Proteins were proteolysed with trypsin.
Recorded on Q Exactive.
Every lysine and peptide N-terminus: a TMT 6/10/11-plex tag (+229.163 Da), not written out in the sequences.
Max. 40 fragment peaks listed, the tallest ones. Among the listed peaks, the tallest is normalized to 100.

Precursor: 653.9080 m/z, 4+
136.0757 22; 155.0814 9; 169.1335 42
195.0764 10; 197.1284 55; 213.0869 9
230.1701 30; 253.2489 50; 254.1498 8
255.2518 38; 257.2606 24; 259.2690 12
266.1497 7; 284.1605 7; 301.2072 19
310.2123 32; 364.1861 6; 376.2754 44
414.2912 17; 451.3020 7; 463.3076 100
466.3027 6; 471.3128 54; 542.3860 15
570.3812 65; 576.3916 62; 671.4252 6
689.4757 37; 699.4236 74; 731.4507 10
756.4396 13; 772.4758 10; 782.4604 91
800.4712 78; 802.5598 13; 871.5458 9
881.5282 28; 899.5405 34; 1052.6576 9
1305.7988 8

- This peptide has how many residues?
  Length: 21 residues.

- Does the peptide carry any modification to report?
  Negative.

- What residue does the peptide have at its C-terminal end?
  K, that is, lysine.

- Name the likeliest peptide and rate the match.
  ALGVETVPVLVGPVSYLLLSK
Estimated probability: 0.99
Not ruled out: nothing close

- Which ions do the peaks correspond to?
  * 136.0757 = imm(Y)
* 155.0814 = internal-GP
* 169.1335 = internal-VP-CO
* 197.1284 = internal-VP
* 230.1701 = whole tag
* 254.1498 = internal-VGP
* 266.1497 = internal-PVS-H2O
* 284.1605 = internal-PVS
* 301.2072 = b1
* 310.2123 = internal-PVL
* 364.1861 = internal-SYL
* 376.2754 = y1
* 414.2912 = b2
* 463.3076 = y2
* 466.3027 = internal-PVLVG
* 471.3128 = b3
* 542.3860 = a4
* 570.3812 = b4
* 576.3916 = y3
* 671.4252 = a5
* 689.4757 = y4
* 699.4236 = b5
* 772.4758 = a6
* 782.4604 = b6-H2O
* 800.4712 = b6
* 802.5598 = y5
* 871.5458 = a7
* 881.5282 = b7-H2O
* 899.5405 = b7
* 1052.6576 = y7
* 1305.7988 = y10

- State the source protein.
  5-methyltetrahydropteroyltriglutamate--homocysteine S-methyltransferase (KIW84_032937, A0A068LJH6, Pisum sativum), residues 146 to 166; it is shared, with other genes numbering 1.

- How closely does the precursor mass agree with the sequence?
  The m/z should be 653.9065 in theory, so the error is +2.3 ppm.

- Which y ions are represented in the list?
  y1, y2, y3, y4, y5, y7 and y10.